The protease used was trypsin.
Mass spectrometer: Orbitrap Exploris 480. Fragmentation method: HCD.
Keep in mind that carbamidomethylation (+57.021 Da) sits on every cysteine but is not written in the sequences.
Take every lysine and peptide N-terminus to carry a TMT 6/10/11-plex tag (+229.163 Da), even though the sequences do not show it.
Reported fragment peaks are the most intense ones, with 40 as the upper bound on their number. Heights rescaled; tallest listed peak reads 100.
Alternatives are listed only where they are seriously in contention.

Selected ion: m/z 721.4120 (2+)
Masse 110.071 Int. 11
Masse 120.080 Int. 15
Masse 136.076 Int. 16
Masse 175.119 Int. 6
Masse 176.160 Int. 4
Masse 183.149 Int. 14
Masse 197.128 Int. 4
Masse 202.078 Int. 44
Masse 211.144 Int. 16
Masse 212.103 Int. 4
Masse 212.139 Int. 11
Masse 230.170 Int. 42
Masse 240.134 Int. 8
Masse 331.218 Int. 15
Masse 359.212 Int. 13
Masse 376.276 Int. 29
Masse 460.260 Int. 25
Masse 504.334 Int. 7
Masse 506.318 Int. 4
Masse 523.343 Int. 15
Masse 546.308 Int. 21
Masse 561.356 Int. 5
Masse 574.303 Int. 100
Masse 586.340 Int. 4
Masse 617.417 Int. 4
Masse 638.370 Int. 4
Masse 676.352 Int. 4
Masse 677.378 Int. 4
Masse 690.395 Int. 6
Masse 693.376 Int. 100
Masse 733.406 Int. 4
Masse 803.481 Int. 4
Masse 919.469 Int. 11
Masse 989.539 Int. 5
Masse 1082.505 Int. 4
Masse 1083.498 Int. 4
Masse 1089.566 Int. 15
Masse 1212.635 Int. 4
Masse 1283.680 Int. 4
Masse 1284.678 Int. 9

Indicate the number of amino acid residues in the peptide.
A total of 8 residues.

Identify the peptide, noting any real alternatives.
EINFADFK - fairly confident

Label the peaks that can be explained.
y1 = 376.276 | y2 = 523.343 | y3 = 638.370 | b1 = 359.212 | b3 = 586.340 | b4 = 733.406 | b6 = 919.469 | y2-17 = 506.318 | a1 = 331.218 | imm F = 120.080 | intact tag = 230.170

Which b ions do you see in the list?
b1, b3, b4 and b6.

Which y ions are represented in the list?
y1, y2 and y3.